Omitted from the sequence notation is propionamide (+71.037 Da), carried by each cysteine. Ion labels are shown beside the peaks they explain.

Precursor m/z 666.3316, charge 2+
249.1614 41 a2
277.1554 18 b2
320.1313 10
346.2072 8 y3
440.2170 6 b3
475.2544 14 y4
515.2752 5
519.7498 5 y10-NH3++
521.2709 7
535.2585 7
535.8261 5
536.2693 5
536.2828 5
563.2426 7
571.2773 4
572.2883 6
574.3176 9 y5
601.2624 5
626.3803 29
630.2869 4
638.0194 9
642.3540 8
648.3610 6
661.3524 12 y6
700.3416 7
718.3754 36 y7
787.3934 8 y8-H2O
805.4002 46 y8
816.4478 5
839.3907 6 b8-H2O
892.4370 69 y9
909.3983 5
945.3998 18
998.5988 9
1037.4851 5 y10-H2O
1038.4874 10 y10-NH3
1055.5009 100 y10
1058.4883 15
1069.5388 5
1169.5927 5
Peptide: YIYSSGSVEAQK (secure)
Formula: C59H90N14O21; Monoisotopic mass: 1330.6405 Da; Precursor error: +6.1 ppm; Matched intensity: 67%; Bond coverage: 8 of 11

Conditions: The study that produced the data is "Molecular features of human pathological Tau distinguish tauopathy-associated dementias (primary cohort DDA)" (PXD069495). Organism: Homo sapiens. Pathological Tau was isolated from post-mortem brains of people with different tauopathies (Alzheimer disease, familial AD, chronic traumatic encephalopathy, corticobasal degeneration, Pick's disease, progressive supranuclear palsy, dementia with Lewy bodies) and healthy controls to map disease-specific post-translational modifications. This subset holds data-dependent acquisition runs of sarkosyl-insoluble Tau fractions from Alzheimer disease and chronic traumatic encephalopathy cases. The sample: material: cerebral cortex; clinical group: Alzheimer disease; extract: sarkosyl-insoluble fraction. Peptides were generated by digestion with trypsin. Acquisition was done on timsTOF Pro.